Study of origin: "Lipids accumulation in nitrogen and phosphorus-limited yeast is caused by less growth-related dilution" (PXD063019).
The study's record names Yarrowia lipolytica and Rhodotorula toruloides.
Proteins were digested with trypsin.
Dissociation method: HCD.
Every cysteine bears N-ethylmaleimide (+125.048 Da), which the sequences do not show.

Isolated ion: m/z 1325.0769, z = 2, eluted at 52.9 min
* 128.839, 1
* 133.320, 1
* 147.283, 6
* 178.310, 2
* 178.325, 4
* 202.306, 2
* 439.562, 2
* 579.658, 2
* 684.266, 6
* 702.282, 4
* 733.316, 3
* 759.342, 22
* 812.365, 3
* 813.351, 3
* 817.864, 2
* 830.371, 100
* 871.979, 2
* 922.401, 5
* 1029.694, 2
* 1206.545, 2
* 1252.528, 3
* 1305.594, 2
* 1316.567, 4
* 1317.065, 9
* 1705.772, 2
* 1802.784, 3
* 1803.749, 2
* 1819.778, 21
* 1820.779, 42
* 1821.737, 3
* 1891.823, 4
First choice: REGGPFDYPSVNENAADPPMENDK (0.60)
Identified fragments:
internal PPMEND	684.266
y6	733.316
b7	759.342
y7-H2O	812.365
y7-NH3	813.351
y7	830.371
b8	922.401
parent-NH3^2+	1316.567
parent-NH3^2+ iso1	1317.065
b17	1819.778
b17 iso1	1820.779